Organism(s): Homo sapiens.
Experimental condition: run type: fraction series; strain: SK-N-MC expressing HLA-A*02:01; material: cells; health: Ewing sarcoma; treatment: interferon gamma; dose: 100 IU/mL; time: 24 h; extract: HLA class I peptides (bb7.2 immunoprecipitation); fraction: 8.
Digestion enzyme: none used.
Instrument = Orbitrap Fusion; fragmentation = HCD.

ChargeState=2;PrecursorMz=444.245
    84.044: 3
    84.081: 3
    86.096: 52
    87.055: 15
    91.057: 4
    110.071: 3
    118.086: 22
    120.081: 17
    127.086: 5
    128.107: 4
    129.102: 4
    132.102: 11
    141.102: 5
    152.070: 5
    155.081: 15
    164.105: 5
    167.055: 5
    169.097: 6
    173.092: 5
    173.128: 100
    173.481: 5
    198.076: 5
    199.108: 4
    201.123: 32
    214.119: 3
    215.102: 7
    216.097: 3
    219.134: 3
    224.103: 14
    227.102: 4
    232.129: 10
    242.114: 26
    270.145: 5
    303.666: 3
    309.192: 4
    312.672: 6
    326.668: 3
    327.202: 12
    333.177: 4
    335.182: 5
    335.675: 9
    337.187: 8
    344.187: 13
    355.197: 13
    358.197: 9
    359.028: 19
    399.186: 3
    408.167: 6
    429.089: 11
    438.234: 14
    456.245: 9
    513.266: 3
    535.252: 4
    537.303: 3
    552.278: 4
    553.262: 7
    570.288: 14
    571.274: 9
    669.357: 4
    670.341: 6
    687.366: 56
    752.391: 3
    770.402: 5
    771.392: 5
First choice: SLPGSLTNV [0.99]
Molecular formula: C38H66N10O14; Theoretical neutral mass: 886.4760 Da; Matched intensity: 65%; Backbone bonds with an ion: 5 of 8; Protein's organism: Homo sapiens; Observed mass: 886.475 Da
Annotation:
    84.044: 3 (unassigned)
    84.081: 3 (unassigned)
    86.096: 52 (Imm-L/I)
    87.055: 15 (Imm-N)
    91.057: 4 (unassigned)
    110.071: 3 (unassigned)
    118.086: 22 (y1)
    120.081: 17 (unassigned)
    127.086: 5 (PG-CO internal)
    128.107: 4 (unassigned)
    129.102: 4 (unassigned)
    132.102: 11 (unassigned)
    141.102: 5 (unassigned)
    152.070: 5 (unassigned)
    155.081: 15 (PG internal)
    164.105: 5 (unassigned)
    167.055: 5 (unassigned)
    169.097: 6 (unassigned)
    173.092: 5 (unassigned)
    173.128: 100 (a2)
    173.481: 5 (unassigned)
    198.076: 5 (unassigned)
    199.108: 4 (unassigned)
    201.123: 32 (b2)
    214.119: 3 (y2-H2O)
    215.102: 7 (y2-NH3)
    216.097: 3 (TN internal)
    219.134: 3 (unassigned)
    224.103: 14 (PGS-H2O internal)
    227.102: 4 (unassigned)
    232.129: 10 (y2)
    242.114: 26 (PGS internal)
    270.145: 5 (unassigned)
    303.666: 3 (unassigned)
    309.192: 4 (unassigned)
    312.672: 6 (unassigned)
    326.668: 3 (unassigned)
    327.202: 12 (a4)
    333.177: 4 (y3)
    335.182: 5 (unassigned)
    335.675: 9 (unassigned)
    337.187: 8 (b4-H2O)
    344.187: 13 (unassigned)
    355.197: 13 (b4)
    358.197: 9 (unassigned)
    359.028: 19 (unassigned)
    399.186: 3 (unassigned)
    408.167: 6 (unassigned)
    429.089: 11 (unassigned)
    438.234: 14 (unassigned)
    456.245: 9 (PGSLT internal)
    513.266: 3 (unassigned)
    535.252: 4 (unassigned)
    537.303: 3 (b6-H2O)
    552.278: 4 (unassigned)
    553.262: 7 (unassigned)
    570.288: 14 (PGSLTN internal)
    571.274: 9 (unassigned)
    669.357: 4 (y7-H2O)
    670.341: 6 (y7-NH3)
    687.366: 56 (y7)
    752.391: 3 (b8-H2O)
    770.402: 5 (b8)
    771.392: 5 (unassigned)